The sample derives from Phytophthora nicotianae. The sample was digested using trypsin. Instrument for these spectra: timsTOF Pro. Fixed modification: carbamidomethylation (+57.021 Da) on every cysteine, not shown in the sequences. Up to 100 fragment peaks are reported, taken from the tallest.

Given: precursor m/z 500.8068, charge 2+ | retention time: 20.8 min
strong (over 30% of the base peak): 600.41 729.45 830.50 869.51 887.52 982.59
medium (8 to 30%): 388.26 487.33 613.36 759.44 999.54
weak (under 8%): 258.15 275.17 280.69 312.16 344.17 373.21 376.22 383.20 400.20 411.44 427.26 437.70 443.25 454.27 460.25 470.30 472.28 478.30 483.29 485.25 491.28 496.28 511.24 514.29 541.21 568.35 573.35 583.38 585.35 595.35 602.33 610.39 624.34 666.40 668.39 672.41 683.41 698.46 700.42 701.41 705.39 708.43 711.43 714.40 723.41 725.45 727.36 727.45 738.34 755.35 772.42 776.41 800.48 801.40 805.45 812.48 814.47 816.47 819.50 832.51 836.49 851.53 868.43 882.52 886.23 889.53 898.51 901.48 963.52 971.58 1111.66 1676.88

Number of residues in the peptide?
9 residues long.

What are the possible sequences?
LGTEIVLQK, probability 0.99

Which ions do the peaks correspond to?
443.25: int TEIV
470.30: y4-NH3
487.33: y4
496.28: b5-H2O
514.29: b5
583.38: y5-NH3
595.35: b6-H2O
600.41: y5
613.36: b6
708.43: b7-H2O
729.45: y6
812.48: y7-H2O
830.50: y7
836.49: b8-H2O
869.51: y8-H2O
887.52: y8